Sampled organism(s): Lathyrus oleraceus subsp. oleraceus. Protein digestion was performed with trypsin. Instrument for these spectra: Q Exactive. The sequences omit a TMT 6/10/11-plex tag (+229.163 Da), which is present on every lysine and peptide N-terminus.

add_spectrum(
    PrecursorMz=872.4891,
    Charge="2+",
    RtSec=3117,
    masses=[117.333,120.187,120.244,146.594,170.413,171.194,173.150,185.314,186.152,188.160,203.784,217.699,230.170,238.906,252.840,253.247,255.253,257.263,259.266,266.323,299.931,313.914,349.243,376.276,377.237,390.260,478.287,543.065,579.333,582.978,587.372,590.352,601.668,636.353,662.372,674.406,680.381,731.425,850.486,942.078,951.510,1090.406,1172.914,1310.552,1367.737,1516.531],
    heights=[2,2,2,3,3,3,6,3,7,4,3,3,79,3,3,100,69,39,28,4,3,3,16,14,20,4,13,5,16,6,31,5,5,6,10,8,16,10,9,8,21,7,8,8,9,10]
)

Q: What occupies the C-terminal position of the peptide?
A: Lysine, written K.

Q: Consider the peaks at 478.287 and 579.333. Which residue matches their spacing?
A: The distance between the peaks is 101.046, which fits the residue mass of threonine (T), 101.048.

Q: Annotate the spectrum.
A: 376.28: y1+ | 587.37: y3+ | 674.41: y4+ | 731.43: y5+ | 951.51: y7+ | 1367.74: y11+ | 377.24: b1+ | 478.29: b2+ | 579.33: b3+ | 680.38: b4+ | 850.49: b6+ | 662.37: b4-H2O+ | 349.24: a1+ | 230.17: whole tag

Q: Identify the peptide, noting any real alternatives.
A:
* FTTTIGYGSPNK | almost certain, 99%

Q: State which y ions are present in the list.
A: y1, y3, y4, y5, y7 and y11.

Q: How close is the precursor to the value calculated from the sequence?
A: m/z calculated: 872.4877. Resulting error: +1.6 ppm.

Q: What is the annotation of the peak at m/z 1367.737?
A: Ion y11+ is the peak at m/z 1367.737: the last 11 residues (TTTIGYGSPNK), charge 1+.

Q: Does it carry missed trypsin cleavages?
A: Zero missed sites.